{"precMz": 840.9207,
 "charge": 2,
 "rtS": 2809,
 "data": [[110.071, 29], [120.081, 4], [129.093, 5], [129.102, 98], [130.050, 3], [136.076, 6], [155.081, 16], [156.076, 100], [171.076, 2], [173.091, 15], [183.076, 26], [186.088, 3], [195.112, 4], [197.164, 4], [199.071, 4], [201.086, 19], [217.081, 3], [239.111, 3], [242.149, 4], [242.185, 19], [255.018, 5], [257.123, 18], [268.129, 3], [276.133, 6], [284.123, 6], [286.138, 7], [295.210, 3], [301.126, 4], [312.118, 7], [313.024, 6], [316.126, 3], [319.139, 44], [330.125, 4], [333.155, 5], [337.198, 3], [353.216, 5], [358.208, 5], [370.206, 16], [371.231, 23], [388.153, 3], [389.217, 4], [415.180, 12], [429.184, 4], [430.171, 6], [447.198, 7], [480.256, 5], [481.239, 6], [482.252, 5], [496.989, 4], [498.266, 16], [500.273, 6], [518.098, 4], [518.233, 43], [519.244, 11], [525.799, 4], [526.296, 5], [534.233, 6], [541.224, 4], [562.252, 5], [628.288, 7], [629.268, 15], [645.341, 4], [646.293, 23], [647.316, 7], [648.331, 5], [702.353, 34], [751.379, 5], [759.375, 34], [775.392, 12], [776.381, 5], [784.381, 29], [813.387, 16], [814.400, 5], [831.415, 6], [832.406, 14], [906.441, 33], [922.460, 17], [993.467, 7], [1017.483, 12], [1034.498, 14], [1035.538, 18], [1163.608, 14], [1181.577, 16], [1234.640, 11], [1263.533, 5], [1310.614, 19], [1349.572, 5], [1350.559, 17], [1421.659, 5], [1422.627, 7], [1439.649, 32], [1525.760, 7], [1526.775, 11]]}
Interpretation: IKEEFQFLQAQYH
ID confidence: 0.99
Runners-up: none found
Modifications: none
Molecular formula: C79H113N19O22
Calculated mass: 1679.8308 Da
Matched intensity: 56%
Bonds covered: 12 of 12
Neutral mass: 1679.827 Da
Ion assignments: 110.071 = imm. H, 120.081 = imm. F, 136.076 = imm. Y, 156.076 = y(1), 242.149 = int LQ, 242.185 = b(2), 276.133 = int FQ, 301.126 = y(2)-H2O, 319.139 = y(2), 353.216 = b(3)-H2O, 371.231 = b(3), 389.217 = int QFL, 429.184 = y(3)-H2O, 430.171 = y(3)-NH3, 447.198 = y(3), 482.252 = b(4)-H2O, 500.273 = b(4), 518.233 = y(4), 629.268 = y(5)-NH3, 646.293 = y(5), 759.375 = y(6), 775.392 = b(6), 784.381 = y(12)++, 832.406 = precursor-NH3++, 906.441 = y(7), 922.460 = b(7), 1017.483 = y(8)-NH3, 1034.498 = y(8), 1035.538 = b(8), 1163.608 = b(9), 1181.577 = y(9), 1234.640 = b(10), 1310.614 = y(10), 1421.659 = y(11)-H2O, 1422.627 = y(11)-NH3, 1439.649 = y(11), 1525.760 = b(12), 1526.775 = b(12) 13C

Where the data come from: Organism: Homo sapiens. The peptide ions were fragmented by HCD.